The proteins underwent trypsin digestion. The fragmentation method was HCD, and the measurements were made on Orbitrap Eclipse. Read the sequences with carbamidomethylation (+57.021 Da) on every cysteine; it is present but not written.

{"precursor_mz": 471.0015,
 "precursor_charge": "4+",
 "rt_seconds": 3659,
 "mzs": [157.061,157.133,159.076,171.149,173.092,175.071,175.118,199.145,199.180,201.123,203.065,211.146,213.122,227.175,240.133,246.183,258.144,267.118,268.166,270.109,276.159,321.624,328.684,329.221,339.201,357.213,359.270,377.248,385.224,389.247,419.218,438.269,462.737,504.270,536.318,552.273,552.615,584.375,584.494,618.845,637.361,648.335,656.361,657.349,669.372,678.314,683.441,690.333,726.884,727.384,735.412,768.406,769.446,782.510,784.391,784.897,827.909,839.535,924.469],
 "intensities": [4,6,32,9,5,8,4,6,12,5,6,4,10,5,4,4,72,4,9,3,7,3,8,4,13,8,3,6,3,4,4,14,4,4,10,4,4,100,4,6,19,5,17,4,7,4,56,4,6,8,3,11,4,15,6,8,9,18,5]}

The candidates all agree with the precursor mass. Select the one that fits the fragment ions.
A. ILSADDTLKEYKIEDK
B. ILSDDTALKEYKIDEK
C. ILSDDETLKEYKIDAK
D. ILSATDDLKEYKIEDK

B, namely ILSDDTALKEYKIDEK.

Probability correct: 0.99
Assignments:
ion	m/z
a2	199.18
b2	227.18
y2-18	258.14
y2	276.16
KID internal	357.21
y7(2+)	462.74
y4	504.27
y14(3+)	552.27
y10(2+)	618.85
y11(2+)	669.37
y12(2+)	726.88
y12(2+) iso1	727.38
y13(2+)	784.39
y13(2+) iso1	784.90
y14(2+)	827.91
y7	924.47